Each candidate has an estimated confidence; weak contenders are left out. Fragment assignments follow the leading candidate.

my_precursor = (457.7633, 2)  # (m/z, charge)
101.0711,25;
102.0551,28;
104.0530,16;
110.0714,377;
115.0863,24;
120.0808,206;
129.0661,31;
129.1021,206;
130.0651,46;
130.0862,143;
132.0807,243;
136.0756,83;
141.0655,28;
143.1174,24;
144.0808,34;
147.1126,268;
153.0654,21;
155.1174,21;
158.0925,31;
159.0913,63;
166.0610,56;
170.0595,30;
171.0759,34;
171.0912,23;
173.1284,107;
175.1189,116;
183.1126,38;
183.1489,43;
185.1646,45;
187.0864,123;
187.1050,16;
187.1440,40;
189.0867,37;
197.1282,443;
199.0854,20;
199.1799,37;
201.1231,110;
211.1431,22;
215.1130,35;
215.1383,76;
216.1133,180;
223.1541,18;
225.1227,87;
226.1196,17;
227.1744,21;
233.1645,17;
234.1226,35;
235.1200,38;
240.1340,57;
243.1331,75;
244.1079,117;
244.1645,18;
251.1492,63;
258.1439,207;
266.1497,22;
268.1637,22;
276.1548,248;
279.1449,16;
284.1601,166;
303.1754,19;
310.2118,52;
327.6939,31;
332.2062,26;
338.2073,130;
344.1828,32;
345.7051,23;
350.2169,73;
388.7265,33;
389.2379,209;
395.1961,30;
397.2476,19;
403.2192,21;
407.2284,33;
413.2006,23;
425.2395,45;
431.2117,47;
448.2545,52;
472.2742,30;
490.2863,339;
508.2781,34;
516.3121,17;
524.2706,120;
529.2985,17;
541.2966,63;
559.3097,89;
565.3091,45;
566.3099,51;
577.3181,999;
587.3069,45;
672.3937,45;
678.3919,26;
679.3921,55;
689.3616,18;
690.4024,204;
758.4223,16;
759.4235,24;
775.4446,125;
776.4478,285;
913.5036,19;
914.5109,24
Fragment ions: 101.0711 Imm-Q | 102.0551 Imm-E | 129.1021 y1-H2O | 130.0862 y1-NH3 | 147.1126 y1 | 171.0759 internal ST-H2O | 173.1284 internal LS-CO | 183.1126 internal LS-H2O | 187.1440 internal TL-CO | 189.0867 internal ST | 197.1282 a2 | 199.1799 internal LL-CO | 201.1231 internal LS | 215.1383 internal TL | 225.1227 b2 | 227.1744 internal LL | 243.1331 internal LE | 258.1439 y2-H2O | 276.1548 y2 | 310.2118 a3 | 338.2073 b3 | 344.1828 internal TLE | 345.7051 y6++ | 389.2379 y3 | 407.2284 b4-H2O | 425.2395 b4 | 431.2117 internal STLE | 472.2742 y4-H2O | 490.2863 y4 | 508.2781 b5-H2O | 559.3097 y5-H2O | 577.3181 y5 | 672.3937 y6-H2O | 690.4024 y6
ID: [-17.0265]-QLLSTLEK
Reliability: 0.99
Runners-up: -
Modified residues: cyclisation to pyroglutamate on the N-terminus | Molecular formula: C41H71N9O14 | Share of listed intensity explained: 54%

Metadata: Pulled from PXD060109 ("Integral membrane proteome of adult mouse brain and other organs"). This sample is of Mus musculus origin. Recorded for this sample: genotype: wild type; material: lung; extract: integral membrane fraction (carbonate-extracted); time: adult. Peptides were produced with trypsin as the protease.